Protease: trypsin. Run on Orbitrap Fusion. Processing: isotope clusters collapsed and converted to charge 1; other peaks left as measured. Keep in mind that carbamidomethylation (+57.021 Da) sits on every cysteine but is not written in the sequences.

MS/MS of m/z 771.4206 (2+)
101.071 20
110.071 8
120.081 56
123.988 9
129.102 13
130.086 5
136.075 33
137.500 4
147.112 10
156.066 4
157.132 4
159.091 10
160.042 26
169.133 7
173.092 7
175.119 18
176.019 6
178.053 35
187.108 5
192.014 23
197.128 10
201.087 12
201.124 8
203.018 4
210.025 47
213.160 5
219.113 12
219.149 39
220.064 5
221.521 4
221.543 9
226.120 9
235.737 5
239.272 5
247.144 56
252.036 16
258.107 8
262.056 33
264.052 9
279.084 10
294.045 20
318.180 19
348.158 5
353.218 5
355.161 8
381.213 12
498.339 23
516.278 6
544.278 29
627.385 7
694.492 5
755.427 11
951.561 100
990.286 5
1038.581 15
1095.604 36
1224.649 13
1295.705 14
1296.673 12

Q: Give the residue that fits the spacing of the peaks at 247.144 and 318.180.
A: The gap comes to 71.036. The residue that fits is alanine (A), residue mass 71.037.

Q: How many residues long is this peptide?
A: 14 amino acid residues.

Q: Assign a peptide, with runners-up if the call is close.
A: VFAEGSPVQEPLLR
Estimated probability: 99%
Alternatives: none

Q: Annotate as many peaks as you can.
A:
m/z 175.119: y1
m/z 498.339: y4
m/z 627.385: y5
m/z 755.427: y6
m/z 951.561: y8
m/z 1038.581: y9
m/z 1095.604: y10
m/z 1224.649: y11
m/z 1295.705: y12
m/z 247.144: b2
m/z 318.180: b3
m/z 219.149: a2
m/z 169.133: internal PV-CO
m/z 173.092: internal AE-CO
m/z 197.128: internal PV
m/z 201.087: internal AE
m/z 219.113: internal FA
m/z 258.107: internal QE
m/z 355.161: internal QEP
m/z 101.071: immonium Q
m/z 120.081: immonium F

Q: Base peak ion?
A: That peak, m/z 951.561, is y8: the last 8 residues (PVQEPLLR), charge 1+.

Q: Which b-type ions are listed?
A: b2 and b3.

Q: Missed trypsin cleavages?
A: None were missed.